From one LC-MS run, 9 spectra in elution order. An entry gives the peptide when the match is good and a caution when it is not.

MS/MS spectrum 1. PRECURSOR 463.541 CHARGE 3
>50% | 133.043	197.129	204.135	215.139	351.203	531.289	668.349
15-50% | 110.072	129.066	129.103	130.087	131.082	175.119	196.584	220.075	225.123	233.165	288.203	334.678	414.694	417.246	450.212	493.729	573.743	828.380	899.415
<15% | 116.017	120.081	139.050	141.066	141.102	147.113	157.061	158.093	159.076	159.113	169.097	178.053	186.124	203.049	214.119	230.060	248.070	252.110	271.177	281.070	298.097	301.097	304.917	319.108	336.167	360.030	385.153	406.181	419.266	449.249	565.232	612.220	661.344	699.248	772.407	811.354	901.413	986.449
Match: ELC(cam)SAC(cam)HNERL - 0.99
Fragment annotation: {"y2": 288.20, "y3": 417.25, "y4": 531.29, "y5": 668.35, "y5^2": 334.68, "y6": 828.38, "y6^2": 414.69, "y7": 899.42, "y7^2": 450.21, "y8": 986.45, "y8^2": 493.73, "y9^2": 573.74, "y2-17": 271.18, "y6-17": 811.35, "y6-17^2": 406.18, "y9-17^2": 565.23, "b2-18": 225.12, "b3-18": 385.15, "a2": 215.14, "int(SA-28)": 131.08, "int(SA-18)": 141.07, "int(SA)": 159.08, "int(C(cam)S-28)": 220.08, "int(C(cam)S-18)": 230.06, "int(C(cam)S)": 248.07, "int(HN)": 252.11, "int(C(cam)H)": 298.10, "int(C(cam)SA-18)": 301.10, "int(C(cam)SA)": 319.11, "immonium H": 110.07, "immonium C(cam)": 133.04}

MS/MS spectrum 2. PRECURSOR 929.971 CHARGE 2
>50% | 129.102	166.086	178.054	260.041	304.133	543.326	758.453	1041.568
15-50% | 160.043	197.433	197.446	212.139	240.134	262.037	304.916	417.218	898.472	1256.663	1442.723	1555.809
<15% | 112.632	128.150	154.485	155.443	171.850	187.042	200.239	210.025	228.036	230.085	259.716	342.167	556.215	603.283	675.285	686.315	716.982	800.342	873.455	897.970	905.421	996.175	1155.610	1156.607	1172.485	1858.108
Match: (cam)-VM(ox)LGETNPADSKPGTIR - 0.35
Fragment annotation: {"y5": 543.33, "y7": 758.45, "y10": 1041.57, "y11": 1155.61, "y12": 1256.66, "y14": 1442.72, "y15": 1555.81, "b2": 304.13, "b3": 417.22, "b5": 603.28, "b2-64": 240.13, "b6-18": 686.32, "a1": 129.10, "precursor-64^2": 897.97, "precursor-64^2 isotope": 898.47, "y11 isotope": 1156.61}

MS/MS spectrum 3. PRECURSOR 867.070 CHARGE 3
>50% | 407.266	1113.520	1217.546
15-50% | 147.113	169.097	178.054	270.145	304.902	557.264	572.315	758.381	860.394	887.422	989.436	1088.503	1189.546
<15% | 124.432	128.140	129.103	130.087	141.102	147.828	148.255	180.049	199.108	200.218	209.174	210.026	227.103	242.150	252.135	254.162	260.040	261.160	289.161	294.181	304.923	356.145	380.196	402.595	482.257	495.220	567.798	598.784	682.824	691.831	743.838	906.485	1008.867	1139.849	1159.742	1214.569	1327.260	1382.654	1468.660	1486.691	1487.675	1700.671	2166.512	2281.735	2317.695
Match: RPEQFSDEVEPATPEEGEPATQR - 0.90
Fragment annotation: {"y5": 572.32, "y7": 758.38, "y8": 887.42, "y10": 1113.52, "y10^2": 557.26, "y11": 1214.57, "y13": 1382.65, "y13^2": 691.83, "b2": 254.16, "b7": 860.39, "b8": 989.44, "b8^2": 495.22, "b9": 1088.50, "b10": 1217.55, "b13": 1486.69, "b13^2": 743.84, "y11-18^2": 598.78, "y13-18^2": 682.82, "b13-18": 1468.66, "a10": 1189.55, "int(PA-28)": 141.10, "int(PA)": 169.10, "int(TP)": 199.11, "int(PE)": 227.10, "int(PAT-18)": 252.14, "int(PAT)": 270.15, "int(PEE)": 356.15}

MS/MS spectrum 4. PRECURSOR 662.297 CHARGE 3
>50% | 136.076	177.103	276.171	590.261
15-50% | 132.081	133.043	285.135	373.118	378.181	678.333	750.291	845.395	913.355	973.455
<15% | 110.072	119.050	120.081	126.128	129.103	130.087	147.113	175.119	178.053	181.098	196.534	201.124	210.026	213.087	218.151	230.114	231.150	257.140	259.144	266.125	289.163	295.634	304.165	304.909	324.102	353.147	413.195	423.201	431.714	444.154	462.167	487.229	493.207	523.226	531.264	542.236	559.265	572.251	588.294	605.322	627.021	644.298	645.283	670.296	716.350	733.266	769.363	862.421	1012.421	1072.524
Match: (cam)-FVFHQEQVYC(cam)PDC(cam)AK - 0.70
Fragment annotation: {"y1": 147.11, "y2": 218.15, "y3": 378.18, "y4": 493.21, "y5": 590.26, "y5^2": 295.63, "y6": 750.29, "y7": 913.36, "y8": 1012.42, "b2": 304.17, "b4": 588.29, "b5": 716.35, "b6": 845.40, "b6^2": 423.20, "b7": 973.46, "b7^2": 487.23, "b8": 1072.52, "y1-18": 129.10, "y1-17": 130.09, "y2-17": 201.12, "y5-18": 572.25, "y6-17": 733.27, "a1": 177.10, "a2": 276.17, "int(PD)": 213.09, "int(FH-28)": 257.14, "int(HQ)": 266.13, "int(FH)": 285.14, "int(YC(cam))": 324.10, "int(C(cam)PD)": 373.12, "int(FHQ)": 413.20, "int(PDC(cam)A)": 444.15, "int(HQEQ)": 523.23, "int(FHQE)": 542.24, "immonium H": 110.07, "immonium F": 120.08, "immonium C(cam)": 133.04, "immonium Y": 136.08}

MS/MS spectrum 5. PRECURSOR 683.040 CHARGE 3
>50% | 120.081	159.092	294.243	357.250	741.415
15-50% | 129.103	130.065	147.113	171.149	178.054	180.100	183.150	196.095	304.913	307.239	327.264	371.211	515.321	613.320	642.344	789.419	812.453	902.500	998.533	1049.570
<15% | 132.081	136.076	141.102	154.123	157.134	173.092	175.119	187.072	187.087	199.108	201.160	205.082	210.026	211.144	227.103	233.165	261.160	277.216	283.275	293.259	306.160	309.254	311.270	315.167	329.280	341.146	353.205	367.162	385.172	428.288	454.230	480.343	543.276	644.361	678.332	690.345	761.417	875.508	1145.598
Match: KE(cam)DLVFIFWAPESAPLK - 0.25; else (cam)-KEDLVFIFWAPESAPLK - 0.10
The peaks do not settle the modification site.
Fragment annotation for the first candidate: {"y1": 147.11, "y3": 357.25, "y4": 428.29, "y5": 515.32, "y6": 644.36, "y7": 741.42, "y7^2": 371.21, "y8": 812.45, "y9": 998.53, "y10": 1145.60, "b2": 315.17, "b4": 543.28, "b5": 642.34, "b6": 789.42, "b7": 902.50, "b8": 1049.57, "y1-18": 129.10, "a6": 761.42, "int(PL-28)": 183.15, "int(PE-28)": 199.11, "int(PL)": 211.14, "int(PE)": 227.10, "int(FI-28)": 233.17, "int(FI)": 261.16, "int(APES)": 385.17, "immonium F": 120.08, "immonium W": 159.09}

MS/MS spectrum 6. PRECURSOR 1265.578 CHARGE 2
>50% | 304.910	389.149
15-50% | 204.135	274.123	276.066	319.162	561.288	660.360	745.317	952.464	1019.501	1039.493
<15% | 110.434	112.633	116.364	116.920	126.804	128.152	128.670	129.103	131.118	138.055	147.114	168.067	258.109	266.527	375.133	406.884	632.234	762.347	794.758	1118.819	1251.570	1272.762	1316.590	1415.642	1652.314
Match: LC(cam)DVGEAIQEVM(ox)ESYEVEIDGK picked at isotope +1 - 0.90
Fragment annotation: {"y1": 147.11, "y2": 204.14, "y3": 319.16, "y5": 561.29, "y6": 660.36, "y8": 952.46, "y9": 1039.49, "b2": 274.12, "b3": 389.15, "b7": 745.32, "y1-18": 129.10, "y11-64": 1251.57, "int(QE)": 258.11, "int(C(cam)D)": 276.07, "int(C(cam)DV)": 375.13}

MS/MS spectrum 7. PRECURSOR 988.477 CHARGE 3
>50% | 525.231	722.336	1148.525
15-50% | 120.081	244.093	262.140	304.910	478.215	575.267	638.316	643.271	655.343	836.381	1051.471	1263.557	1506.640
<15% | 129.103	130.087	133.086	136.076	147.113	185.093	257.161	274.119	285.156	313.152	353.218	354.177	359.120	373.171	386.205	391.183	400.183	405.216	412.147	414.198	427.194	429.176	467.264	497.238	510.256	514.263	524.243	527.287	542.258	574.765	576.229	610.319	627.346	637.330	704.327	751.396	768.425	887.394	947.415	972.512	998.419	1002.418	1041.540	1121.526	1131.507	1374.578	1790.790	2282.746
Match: QGENLILGFSIGGGIDQDPSQNPFSEDK picked at isotope +1 - 0.99
Fragment annotation: {"y1": 147.11, "y2": 262.14, "y3": 391.18, "y4": 478.22, "y6": 722.34, "y7": 836.38, "y9": 1051.47, "y10": 1148.53, "y10^2": 574.77, "y11": 1263.56, "y13": 1506.64, "y17": 1790.79, "b4": 429.18, "b5": 542.26, "b6": 655.34, "b7": 768.43, "b9": 972.51, "y1-18": 129.10, "y1-17": 130.09, "y3-18": 373.17, "y6-18": 704.33, "y8-17": 947.42, "y10-17": 1131.51, "y12-17": 1374.58, "b4-17": 412.15, "b5-18": 524.24, "b5-17": 525.23, "b6-18": 637.33, "b6-17": 638.32, "b7-17": 751.40, "b10-18": 1041.54, "a5": 514.26, "a6": 627.35, "int(PS)": 185.09, "int(EN)": 244.09, "int(IGGG)": 285.16, "int(PSQ)": 313.15, "int(DQD)": 359.12, "int(LGFS)": 405.22, "int(GENL)": 414.20, "int(PSQN)": 427.19, "int(PFSED)": 576.23, "immonium F": 120.08, "y10^2 isotope": 575.27}

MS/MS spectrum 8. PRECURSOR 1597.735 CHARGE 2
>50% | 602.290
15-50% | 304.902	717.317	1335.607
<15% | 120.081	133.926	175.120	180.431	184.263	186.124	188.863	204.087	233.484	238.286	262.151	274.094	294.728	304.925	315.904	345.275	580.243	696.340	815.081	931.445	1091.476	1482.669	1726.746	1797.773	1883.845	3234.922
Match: STFFNVLTNSQASAENFPFC(cam)TIDPNESR picked at isotope +1 - 0.50; else STFFNVLTNSQASAEN(deam)FPFC(cam)TIDPNESR - 0.35
The extra dalton could be deamidation or an isotope peak.
Fragment annotation for the first candidate: {"y1": 175.12, "y2": 262.15, "y5": 602.29, "y6": 717.32, "y8": 931.45, "y9": 1091.48, "y11": 1335.61, "y12": 1482.67, "y16": 1883.85, "b6": 696.34, "b5-17": 580.24, "immonium F": 120.08}

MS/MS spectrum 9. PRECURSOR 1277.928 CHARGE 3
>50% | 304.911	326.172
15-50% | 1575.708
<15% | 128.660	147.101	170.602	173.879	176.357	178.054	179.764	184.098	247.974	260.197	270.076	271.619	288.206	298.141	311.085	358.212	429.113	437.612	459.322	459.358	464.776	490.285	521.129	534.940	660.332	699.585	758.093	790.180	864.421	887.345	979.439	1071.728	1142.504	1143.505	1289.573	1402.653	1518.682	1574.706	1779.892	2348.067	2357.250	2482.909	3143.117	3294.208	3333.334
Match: QGLEAM(ox)EEILTSSEPLDPAEVGDLFYDC(cam)VDTEIK picked at isotope +2 - 0.60
Fragment annotation: {"y2": 260.20, "y4": 490.29, "y7": 864.42, "y8": 979.44, "y9": 1142.50, "y10": 1289.57, "y11": 1402.65, "y13": 1574.71, "b8-17": 887.35, "y9 isotope": 1143.51, "y13 isotope": 1575.71}

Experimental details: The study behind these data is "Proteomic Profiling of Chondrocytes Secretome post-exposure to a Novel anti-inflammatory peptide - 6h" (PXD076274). This sample is of Homo sapiens origin. Proteins were digested with trypsin. Recorded on Q Exactive HF.